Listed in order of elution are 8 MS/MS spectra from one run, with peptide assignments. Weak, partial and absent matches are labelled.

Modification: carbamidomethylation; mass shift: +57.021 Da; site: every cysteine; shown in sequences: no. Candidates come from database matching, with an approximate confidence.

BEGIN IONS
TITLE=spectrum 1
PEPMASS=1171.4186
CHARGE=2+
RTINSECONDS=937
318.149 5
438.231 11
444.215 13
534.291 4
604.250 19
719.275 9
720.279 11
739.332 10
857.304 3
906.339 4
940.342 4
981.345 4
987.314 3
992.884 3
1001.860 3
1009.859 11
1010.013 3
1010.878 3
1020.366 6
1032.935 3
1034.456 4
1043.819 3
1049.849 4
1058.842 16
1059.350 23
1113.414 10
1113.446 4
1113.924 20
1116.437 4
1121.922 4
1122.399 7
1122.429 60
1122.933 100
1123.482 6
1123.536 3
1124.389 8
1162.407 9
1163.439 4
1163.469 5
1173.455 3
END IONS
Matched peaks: 444.215 y4, 604.250 y5 +C, 719.275 y6 +D, 1020.366 y9 +DAD, 1058.842 y19^2, 438.231 b4, 739.332 b7 +GED, 1009.859 y19-H3PO4^2, 1049.849 y19-H2O^2, 1122.429 precursor-H3PO4^2, 1162.407 precursor-H2O^2, 1059.350 y19^2 M+1, 1122.933 precursor-H3PO4^2 M+1
Best hit: PKPDGEDTS[Phospho]GEEDADDCPGDR, tentative; alternatively PKPDGEDT[Phospho]SGEEDADDCPGDR, speculative
These differ only in where the modification sits.

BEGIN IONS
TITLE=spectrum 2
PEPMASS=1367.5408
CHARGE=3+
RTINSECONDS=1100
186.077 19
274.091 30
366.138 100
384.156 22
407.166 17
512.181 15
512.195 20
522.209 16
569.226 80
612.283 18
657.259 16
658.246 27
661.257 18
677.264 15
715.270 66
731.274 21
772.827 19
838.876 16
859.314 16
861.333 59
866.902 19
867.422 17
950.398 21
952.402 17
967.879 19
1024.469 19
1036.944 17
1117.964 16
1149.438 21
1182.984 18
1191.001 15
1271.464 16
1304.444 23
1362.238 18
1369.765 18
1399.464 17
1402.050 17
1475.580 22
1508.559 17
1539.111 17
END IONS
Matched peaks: 366.138 y5^2, 1182.984 y19^2, 731.274 b7, 1191.001 b21^2, 950.398 y8-H3PO4, 1539.111 y26-H2O^2
Best hit: CDPETGACLCLPGFVGSRCQDVCPAGWYGPS[Phospho]CQTR as its M+2 isotope, speculative; alternatively CDPETGACLCLPGFVGSRCQDVCPAGWYGPSCQT[Phospho]R as its M+2 isotope, speculative; alternatively T[Phospho]QCRFFDMTQCIGPNGYMEPYCSTACMNSHKTK, speculative

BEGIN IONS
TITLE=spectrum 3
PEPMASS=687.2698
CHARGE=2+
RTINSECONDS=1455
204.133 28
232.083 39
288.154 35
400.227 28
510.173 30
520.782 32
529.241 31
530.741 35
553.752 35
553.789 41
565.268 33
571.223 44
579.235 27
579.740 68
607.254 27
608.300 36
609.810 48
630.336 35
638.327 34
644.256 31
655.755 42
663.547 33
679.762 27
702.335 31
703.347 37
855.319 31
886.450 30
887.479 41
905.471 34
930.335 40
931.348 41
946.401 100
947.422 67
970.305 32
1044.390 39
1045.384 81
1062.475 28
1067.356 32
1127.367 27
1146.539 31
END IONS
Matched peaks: 204.133 y2 +GK, 930.335 y8, 1044.390 y9 +N, 579.235 y10^2 +I, 946.401 y9-H3PO4
Best hit: SEINSDDELS[Phospho]GK, tentative; alternatively SEINS[Phospho]DDELSGK, speculative
These differ only in where the modification sits.

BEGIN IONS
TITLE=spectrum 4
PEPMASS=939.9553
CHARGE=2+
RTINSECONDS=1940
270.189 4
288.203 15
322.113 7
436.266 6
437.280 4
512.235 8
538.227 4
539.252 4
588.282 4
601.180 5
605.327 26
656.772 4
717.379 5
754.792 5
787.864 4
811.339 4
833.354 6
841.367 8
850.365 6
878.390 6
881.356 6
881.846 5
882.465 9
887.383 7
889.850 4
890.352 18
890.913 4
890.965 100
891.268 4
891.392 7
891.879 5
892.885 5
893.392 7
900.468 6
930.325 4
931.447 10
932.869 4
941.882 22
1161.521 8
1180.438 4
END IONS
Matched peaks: 288.203 y2 +IR, 717.379 y7, 270.189 b2 +RL, 436.266 b4-H2O, 890.965 precursor-H3PO4^2, 931.447 precursor-NH3^2
Best hit: RLPSGSGAAS[Phospho]PTGSAVDIR, speculative; alternatively RLPS[Phospho]GSGAASPTGSAVDIR, speculative; alternatively RLPSGS[Phospho]GAASPTGSAVDIR, speculative
These differ only in where the modification sits.

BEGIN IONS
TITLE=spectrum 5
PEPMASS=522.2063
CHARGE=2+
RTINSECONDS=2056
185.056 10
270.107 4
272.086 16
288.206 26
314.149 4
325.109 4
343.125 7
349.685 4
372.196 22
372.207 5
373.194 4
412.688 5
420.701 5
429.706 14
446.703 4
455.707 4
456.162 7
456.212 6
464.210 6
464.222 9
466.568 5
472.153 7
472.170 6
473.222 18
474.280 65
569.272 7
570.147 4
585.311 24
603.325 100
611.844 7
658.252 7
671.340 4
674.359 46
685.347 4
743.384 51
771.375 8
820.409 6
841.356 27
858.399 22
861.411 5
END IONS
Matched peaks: 288.206 y2 +IR, 474.280 y3 +W, 603.325 y4 +E, 674.359 y5 +A, 841.356 y6 +S[Phospho], 570.147 b5, 585.311 y4-H2O, 743.384 y6-H3PO4, 372.196 y6-H3PO4^2, 858.399 y7-H3PO4, 429.706 y7-H3PO4^2, 185.056 b2-H2O, 272.086 b3-H3PO4, 343.125 b4-H3PO4, 472.170 b5-H3PO4, 658.252 b6-H3PO4, 473.222 precursor-H3PO4^2
Best hit: SDS[Phospho]AEWIR, firm

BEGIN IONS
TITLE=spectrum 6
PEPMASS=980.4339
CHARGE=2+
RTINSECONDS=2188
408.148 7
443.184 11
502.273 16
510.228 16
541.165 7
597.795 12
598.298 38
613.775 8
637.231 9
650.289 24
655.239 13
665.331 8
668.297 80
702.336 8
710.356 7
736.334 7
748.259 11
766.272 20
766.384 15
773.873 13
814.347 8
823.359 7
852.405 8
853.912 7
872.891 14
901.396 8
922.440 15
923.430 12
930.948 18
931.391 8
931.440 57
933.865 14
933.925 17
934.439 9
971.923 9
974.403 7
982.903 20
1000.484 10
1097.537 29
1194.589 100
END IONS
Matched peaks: 502.273 y4, 665.331 y5 +Y, 766.384 y6 +T, 1000.484 y8 +SF, 1097.537 y9 +P, 1194.589 y10 +P, 597.795 y10^2, 710.356 y12^2 +PQ, 872.891 y15^2 +TGS[Phospho], 901.396 y16^2 +G, 541.165 b6, 766.272 b8 +PQ, 852.405 y16-H3PO4^2, 443.184 b6-H3PO4, 668.297 b8-H3PO4, 748.259 b8-H2O, 931.440 precursor-H3PO4^2, 971.923 precursor-NH3^2
Best hit: SAGTGS[Phospho]PQPPSFTYAQQR, good; alternatively SAGT[Phospho]GSPQPPSFTYAQQR, speculative
These differ only in where the modification sits.

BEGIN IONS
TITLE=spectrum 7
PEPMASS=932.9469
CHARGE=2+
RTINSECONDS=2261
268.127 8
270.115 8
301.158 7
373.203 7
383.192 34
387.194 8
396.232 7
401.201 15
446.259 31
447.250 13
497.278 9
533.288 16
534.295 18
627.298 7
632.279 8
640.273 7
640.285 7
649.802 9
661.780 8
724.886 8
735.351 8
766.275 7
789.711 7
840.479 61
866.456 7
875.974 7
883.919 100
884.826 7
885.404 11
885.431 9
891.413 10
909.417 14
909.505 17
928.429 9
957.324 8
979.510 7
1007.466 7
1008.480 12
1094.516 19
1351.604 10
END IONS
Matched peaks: 446.259 y4, 533.288 y5 +S, 840.479 y8 +PPL, 1007.466 y9 +S[Phospho], 1094.516 y10 +S, 1351.604 y12 +EQ, 401.201 b4, 909.505 y9-H3PO4, 383.192 b4-H2O, 373.203 a4
Best hit: LEGTIEQSS[Phospho]PPLSPTTK, good

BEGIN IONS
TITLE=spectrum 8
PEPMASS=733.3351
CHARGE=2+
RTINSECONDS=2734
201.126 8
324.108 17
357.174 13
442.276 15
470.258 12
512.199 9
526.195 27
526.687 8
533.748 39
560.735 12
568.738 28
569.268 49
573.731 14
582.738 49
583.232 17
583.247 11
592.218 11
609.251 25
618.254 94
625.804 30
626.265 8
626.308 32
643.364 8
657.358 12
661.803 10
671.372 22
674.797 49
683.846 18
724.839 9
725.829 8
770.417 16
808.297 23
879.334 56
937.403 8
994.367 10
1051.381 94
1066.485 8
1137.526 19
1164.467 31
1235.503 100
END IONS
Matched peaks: 442.276 y4, 770.417 y7 +QEA, 937.403 y8 +S[Phospho], 201.126 a2, 683.846 precursor-H3PO4^2
Best hit: DLGELS[Phospho]QEAPGLR as its M+1 isotope, tentative

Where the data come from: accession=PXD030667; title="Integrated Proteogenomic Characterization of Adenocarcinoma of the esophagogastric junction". The sample was prepared from Homo sapiens. Digestion: trypsin. Instrument for these spectra: autoflex.